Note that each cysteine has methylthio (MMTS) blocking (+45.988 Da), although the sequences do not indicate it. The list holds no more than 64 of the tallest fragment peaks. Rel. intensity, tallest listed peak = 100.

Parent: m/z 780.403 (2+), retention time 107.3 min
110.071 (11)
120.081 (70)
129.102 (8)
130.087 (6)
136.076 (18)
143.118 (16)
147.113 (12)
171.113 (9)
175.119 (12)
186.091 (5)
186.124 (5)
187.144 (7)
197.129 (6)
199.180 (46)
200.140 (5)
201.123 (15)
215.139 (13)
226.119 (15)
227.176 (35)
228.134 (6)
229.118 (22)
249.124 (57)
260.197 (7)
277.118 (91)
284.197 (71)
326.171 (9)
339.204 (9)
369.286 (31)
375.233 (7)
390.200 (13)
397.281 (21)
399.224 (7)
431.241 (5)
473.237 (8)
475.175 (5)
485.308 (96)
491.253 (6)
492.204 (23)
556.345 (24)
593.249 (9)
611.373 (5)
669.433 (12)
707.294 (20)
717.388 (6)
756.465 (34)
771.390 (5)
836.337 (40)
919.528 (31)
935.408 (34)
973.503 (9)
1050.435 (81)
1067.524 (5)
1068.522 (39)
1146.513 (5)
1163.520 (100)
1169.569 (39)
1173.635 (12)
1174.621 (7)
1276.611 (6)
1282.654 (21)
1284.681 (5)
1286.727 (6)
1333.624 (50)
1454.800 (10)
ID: LLGILDVENTPCAR - very strong, 99%
Mods: only the fixed ones; Theoretical neutral mass: 1558.7847 Da; Explained intensity: 42%; Organism: Rattus norvegicus; Neutral mass: 1558.791 Da; Order not fixed by the main ion series: P11-A13
Peak assignments: y1 (175.119), a2 (199.180), b2 (227.176), b3 (284.197), a4 (369.286), b4 (397.281), GILD internal (399.224), y4-NH3 (475.175), y4 (492.204), y5 (593.249), y6 (707.294), prec-H2O^2 (771.390), y7 (836.337), y8 (935.408), y9 (1050.435), y10 (1163.520), y11 (1276.611), y12 (1333.624)

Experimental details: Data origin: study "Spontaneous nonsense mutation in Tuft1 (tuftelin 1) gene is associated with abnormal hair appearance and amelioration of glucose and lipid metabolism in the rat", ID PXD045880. The sample originates from Rattus norvegicus. Recorded for this sample: strain: BXH6 recombinant inbred; material: liver; genotype: wild type. Proteins were digested with trypsin. Spectra were recorded on Orbitrap Exploris 480 using HCD fragmentation.